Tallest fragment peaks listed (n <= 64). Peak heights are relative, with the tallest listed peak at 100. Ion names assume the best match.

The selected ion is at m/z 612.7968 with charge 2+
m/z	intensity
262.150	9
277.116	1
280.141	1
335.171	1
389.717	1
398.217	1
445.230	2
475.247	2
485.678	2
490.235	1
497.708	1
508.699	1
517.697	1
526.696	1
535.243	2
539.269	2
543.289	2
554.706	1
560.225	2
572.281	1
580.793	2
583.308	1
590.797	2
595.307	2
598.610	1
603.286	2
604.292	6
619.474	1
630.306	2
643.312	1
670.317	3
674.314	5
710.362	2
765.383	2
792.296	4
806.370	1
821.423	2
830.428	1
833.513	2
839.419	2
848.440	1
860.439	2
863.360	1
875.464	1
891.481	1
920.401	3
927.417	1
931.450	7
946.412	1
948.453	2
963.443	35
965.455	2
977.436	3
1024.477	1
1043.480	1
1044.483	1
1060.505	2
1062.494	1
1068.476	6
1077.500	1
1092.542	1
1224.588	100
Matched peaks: prec+ at 1224.59; b9+ at 963.44; y2+ at 262.15; y9-NH3+ at 931.45; prec-NH3++ at 604.29; y6-NH3+ at 674.31; y10++ at 539.27; y5+ at 535.24; y10-NH3+ at 1060.51; b8+ at 848.44; b9-NH3+ at 946.41; b2+ at 277.12; b8-H2O+ at 830.43; y8+ at 891.48
Match: FEGSLRGTDSR
Estimated confidence: highly likely
Modifications: none
Formula: C50H81N17O19
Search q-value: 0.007
Neutral mass: 1223.579 Da

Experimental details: The proteins underwent trypsin digestion. The instrument used was timsTOF Pro.